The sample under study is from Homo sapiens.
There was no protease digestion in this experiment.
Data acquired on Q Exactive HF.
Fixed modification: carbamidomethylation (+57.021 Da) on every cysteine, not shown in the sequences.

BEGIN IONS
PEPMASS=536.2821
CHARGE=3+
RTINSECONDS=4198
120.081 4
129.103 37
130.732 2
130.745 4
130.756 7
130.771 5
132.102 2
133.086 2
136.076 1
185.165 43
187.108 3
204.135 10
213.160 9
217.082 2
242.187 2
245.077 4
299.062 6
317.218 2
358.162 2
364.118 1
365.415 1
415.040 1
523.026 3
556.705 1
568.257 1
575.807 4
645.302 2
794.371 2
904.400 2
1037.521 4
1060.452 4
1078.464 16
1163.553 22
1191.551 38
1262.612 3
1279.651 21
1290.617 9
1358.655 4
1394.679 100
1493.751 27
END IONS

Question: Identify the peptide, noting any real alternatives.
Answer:
* LVDEIMRAGMSSLKG | almost certain

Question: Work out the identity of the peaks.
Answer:
  185.165 a(2)
  187.108 y(2)-NH3
  204.135 y(2)
  213.160 b(2)
  217.082 internal DE-CO
  242.187 internal LK
  245.077 internal DE
  317.218 y(3)
  358.162 internal DEI
  575.807 y(11)++
  1037.521 y(10)
  1279.651 y(12)
  1290.617 b(12)
  1394.679 y(13)
  1493.751 y(14)

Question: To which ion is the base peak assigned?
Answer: The ion at m/z 1394.679 is y(13), corresponding to the last 13 residues (DEIMRAGMSSLKG), charge 1+.

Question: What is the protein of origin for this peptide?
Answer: T-complex protein 1 subunit zeta (CCT6A, P40227), residues 517 to 531.